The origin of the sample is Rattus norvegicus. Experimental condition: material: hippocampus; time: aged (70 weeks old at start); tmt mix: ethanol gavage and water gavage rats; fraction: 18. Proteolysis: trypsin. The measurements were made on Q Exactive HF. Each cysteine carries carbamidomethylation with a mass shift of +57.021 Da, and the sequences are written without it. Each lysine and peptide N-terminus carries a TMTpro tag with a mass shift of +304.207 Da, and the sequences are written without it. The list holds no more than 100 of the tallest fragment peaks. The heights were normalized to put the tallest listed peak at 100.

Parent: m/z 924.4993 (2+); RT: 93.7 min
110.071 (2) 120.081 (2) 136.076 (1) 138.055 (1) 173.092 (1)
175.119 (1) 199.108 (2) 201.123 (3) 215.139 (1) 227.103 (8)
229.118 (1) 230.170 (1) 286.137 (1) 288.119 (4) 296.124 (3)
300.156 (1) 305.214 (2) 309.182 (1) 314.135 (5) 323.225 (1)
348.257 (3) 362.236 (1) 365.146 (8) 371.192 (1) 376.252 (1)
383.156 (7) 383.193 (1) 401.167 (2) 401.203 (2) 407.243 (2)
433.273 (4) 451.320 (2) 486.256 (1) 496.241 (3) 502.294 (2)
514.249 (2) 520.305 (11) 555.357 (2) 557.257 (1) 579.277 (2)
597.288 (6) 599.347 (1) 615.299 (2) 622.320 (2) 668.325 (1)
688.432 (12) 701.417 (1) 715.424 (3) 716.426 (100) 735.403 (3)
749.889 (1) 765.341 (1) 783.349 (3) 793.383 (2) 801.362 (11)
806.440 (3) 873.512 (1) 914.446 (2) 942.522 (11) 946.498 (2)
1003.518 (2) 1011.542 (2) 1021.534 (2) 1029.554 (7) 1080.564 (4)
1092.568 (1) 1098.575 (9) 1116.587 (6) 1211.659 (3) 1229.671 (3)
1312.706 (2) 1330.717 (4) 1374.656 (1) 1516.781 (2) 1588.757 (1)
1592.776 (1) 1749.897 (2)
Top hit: GASPVPESSLTADLLS, 99%
Modifications: only the fixed ones
Monoisotopic mass: 1846.9849 Da
Error: -0.4 ppm
Explained intensity: 69%
Bond coverage: 10 of 15
From protein: Clathrin coat assembly protein AP180 (Snap91, Q05140)
Location: 598-613
Observed mass: 1846.984 Da
Interpreted peaks:
362.236 → b1
433.273 → b2
520.305 → b3
716.426 → b5
942.522 → b7
1029.554 → b8
1116.587 → b9
1229.671 → b10
1330.717 → b11
1516.781 → b13
201.123 → y2-H2O
502.294 → b3-H2O
599.347 → b4-H2O
1011.542 → b8-H2O
1098.575 → b9-H2O
1211.659 → b10-H2O
1312.706 → b11-H2O
688.432 → a5
173.092 → int(TA)
199.108 → int(PE-CO)
215.139 → int(LT)
227.103 → int(PE)
229.118 → int(DL)
288.119 → int(TAD)
296.124 → int(PES-H2O)
300.156 → int(ADL)
314.135 → int(PES)
401.167 → int(PESS)
401.203 → int(LTAD)
514.249 → int(PESSL)
597.288 → int(PVPESS)
615.299 → int(PESSLT)
305.214 → intact tag